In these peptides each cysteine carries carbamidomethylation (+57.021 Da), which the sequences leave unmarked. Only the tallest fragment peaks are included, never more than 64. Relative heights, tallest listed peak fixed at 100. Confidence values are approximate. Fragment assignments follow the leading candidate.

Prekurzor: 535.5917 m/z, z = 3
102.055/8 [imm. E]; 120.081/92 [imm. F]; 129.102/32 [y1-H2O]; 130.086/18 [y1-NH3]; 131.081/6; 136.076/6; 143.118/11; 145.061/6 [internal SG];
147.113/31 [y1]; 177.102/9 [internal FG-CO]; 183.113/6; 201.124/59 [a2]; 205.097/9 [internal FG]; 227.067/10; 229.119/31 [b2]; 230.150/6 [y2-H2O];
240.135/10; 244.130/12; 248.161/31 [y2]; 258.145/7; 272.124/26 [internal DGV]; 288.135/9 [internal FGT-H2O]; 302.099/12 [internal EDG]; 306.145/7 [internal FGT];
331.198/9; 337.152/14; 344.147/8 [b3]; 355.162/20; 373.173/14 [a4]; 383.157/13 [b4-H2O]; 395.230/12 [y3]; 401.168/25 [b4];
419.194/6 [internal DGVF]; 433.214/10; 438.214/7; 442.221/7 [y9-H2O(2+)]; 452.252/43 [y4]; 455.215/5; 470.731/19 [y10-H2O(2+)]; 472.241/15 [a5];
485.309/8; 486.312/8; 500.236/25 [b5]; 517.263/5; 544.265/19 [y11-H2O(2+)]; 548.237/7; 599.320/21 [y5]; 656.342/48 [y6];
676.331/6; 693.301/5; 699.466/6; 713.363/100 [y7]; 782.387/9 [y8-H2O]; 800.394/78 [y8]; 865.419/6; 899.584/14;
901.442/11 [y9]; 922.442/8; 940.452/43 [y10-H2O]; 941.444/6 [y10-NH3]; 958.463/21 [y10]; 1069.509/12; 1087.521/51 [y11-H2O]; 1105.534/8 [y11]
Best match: VEDGVFGTSGGFGFTK [confident]
Elemental formula: C73H105N17O24
Mass error: +0.9 ppm
Bond coverage: 14 of 15
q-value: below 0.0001
Protein's organism: Pisum sativum

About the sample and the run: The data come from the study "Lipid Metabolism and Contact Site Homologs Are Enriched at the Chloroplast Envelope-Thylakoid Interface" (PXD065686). The sample was sourced from Lathyrus oleraceus. The study asks how lipids move from the chloroplast envelope to the thylakoid membrane, testing for direct membrane contacts. Pea chloroplast membranes were split into inner envelope and thylakoid fractions and then separated on continuous sucrose gradients. Serial gradient fractions were profiled by proteomics to find proteins enriched in an intermediate-density membrane population. The sample: material: chloroplast membrane fraction; extract: sucrose gradient membrane fraction, in-gel tryptic digest. The proteins were cleaved with trypsin. Instrument | Orbitrap Eclipse.